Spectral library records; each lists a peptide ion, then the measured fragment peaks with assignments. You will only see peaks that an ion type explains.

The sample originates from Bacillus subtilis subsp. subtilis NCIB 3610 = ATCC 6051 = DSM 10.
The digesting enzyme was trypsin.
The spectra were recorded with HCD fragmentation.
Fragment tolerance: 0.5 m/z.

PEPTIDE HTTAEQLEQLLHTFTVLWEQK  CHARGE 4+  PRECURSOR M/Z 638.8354
668.25  100 <b6>; 590.14  85 <y4>; 886.84  81 <y14++>; 540.18  80 <b5>; 411.04  57 <b4>;
703.25  53 <y5>; 867.08  51 <b15-H2O++>; 239.16  38 <b2>; 270.65  36 <b5++>; 802.40  28 <y6>;
334.82  28 <b6++>; 704.22  27 <y5 isotope>; 591.28  27 <y4 isotope>; 903.35  27 <y7>; 386.22  25 <y3-H2O>;
669.28  25 <b6 isotope>; 701.51  24 <y11++ or b12++>; 876.07  24 <b15++>; 275.22  24 <y2>; 404.16  23 <y3>;
352.13  22 <y5++>; 781.28  21 <b7>; 916.50  21 <b16-H2O++>; 1050.49  20 <y8>; 1151.53  20 <y9 or b10>;
412.21  19 <b4 isotope>; 942.78  18 <y15++>; 526.02  18 <y8++>; 650.21  17 <b6-H2O>
Est. probability: 99%

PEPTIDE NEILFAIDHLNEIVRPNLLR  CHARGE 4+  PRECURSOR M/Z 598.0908
641.06  100 <b11++ or y16+++>; 678.74  100 <y17+++>; 591.95  65 <y15+++>; 795.25  50 <y13++>; 737.80  49 <y12++>;
716.49  47 <y18+++>; 887.39  41 <y15++>; 244.06  38 <b2>; 961.00  33 <y16++>; 851.90  30 <y14++>;
669.24  25 <y11++>; 216.14  24 <a2>; 612.63  23 <y10++>; 357.15  22 <b3>; 568.21  21 <y14+++>;
492.22  19 <y12+++>; 226.05  14 <b2-H2O>; 530.49  12 <y13+++>; 491.04  7 <y8++>; 340.15  7 <b3-NH3>;
358.08  5 <b3 isotope>
Est. probability: 99%